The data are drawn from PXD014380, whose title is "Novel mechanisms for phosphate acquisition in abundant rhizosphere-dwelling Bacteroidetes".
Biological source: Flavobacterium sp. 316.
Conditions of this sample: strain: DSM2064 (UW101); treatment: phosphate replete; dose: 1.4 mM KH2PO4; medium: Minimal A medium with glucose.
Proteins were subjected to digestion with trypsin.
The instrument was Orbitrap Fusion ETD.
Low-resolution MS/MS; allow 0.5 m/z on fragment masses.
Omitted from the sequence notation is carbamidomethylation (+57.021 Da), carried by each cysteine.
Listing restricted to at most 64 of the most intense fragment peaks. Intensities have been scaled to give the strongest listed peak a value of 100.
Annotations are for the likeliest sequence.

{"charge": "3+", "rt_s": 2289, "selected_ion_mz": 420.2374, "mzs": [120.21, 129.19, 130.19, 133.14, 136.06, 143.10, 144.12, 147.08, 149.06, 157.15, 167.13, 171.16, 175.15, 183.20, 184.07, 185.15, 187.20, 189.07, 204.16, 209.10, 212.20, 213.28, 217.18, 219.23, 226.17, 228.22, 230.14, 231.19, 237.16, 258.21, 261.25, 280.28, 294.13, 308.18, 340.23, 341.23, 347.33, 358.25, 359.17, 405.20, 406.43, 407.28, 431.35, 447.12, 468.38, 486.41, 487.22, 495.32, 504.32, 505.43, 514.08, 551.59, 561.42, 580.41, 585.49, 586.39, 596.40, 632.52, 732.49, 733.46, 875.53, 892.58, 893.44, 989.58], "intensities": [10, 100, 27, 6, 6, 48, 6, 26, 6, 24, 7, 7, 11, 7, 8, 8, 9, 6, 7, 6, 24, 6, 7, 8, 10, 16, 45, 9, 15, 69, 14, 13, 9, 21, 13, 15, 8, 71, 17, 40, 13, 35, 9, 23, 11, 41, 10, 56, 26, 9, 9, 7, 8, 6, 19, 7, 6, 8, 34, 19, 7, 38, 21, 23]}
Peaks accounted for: 147.08 = y1 +K; 261.25 = y2 +N; 358.25 = y3 +P; 486.41 = y4 +K; 585.49 = y5 +V; 732.49 = y6 +F; 892.58 = y7 +C; 447.12 = y7²⁺; 989.58 = y8 +P; 495.32 = y8²⁺; 580.41 = y10²⁺ +GL; 157.15 = b2 +VG; 340.23 = y3-H2O; 341.23 = y3-NH3; 468.38 = y4-H2O; 875.53 = y7-NH3; 129.19 = a2 or y1-H2O; 120.21 = imm F; 359.17 = y3 13C; 487.22 = y4 13C; 586.39 = y5 13C; 733.46 = y6 13C; 893.44 = y7 13C
Peptide call: VGLPCFVKPNK (0.99)
Chemical formula: C58H95N15O14S
Error: +0.0 ppm
Share of listed intensity explained: 50%
Bond coverage: 10 of 10
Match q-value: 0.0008
Protein match: D-alanine--D-alanine ligase (ddl, A0A444VTY9)
Protein positions: 161-171
Measured neutral mass: 1257.690 Da